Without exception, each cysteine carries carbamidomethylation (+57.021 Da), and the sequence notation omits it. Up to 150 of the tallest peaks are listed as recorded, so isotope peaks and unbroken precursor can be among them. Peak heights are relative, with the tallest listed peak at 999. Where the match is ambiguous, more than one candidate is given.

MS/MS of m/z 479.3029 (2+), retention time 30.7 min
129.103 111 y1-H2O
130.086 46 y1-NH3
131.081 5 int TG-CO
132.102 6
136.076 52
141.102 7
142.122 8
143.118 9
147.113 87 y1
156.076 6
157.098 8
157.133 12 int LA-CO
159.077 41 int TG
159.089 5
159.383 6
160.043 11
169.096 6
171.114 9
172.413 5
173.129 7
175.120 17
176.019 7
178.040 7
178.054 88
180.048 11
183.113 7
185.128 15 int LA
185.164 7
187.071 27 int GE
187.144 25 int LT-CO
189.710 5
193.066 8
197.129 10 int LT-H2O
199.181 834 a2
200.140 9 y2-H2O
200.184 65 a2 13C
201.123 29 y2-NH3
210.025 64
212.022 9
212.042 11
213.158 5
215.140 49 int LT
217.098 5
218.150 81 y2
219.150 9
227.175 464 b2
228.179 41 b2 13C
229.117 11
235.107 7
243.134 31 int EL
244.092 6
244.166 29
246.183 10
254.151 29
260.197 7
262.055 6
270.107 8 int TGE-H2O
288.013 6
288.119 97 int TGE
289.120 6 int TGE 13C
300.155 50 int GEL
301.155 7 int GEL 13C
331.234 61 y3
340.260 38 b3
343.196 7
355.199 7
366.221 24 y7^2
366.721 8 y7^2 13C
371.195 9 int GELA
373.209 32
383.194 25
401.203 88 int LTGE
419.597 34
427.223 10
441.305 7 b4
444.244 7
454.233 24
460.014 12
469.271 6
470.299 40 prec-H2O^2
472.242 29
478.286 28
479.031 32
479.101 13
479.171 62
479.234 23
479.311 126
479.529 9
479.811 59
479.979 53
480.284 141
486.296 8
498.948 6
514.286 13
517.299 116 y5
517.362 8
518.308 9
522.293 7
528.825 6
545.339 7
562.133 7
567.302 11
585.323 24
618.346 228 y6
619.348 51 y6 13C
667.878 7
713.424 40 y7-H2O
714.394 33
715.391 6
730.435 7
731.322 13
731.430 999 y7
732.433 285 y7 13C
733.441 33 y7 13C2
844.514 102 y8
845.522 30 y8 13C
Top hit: IILTGELAK
Match confidence: 99%
PTMs: none
Molecular formula: C44H80N10O13
Explained intensity: 75%
Species: Dictyostelium discoideum
Neutral mass: 956.591 Da
Order taken from the database: G5-E6

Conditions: Material from Dictyostelium discoideum was analysed. Recorded for this sample: strain: AX3; genotype: wild type; treatment: immunoprecipitation with anti-O-Ser-fucose antibody; extract: anti-FOS immunoprecipitate. The enzyme used for digestion was trypsin. Precursors were fragmented using HCD; instrument: Q Exactive Plus.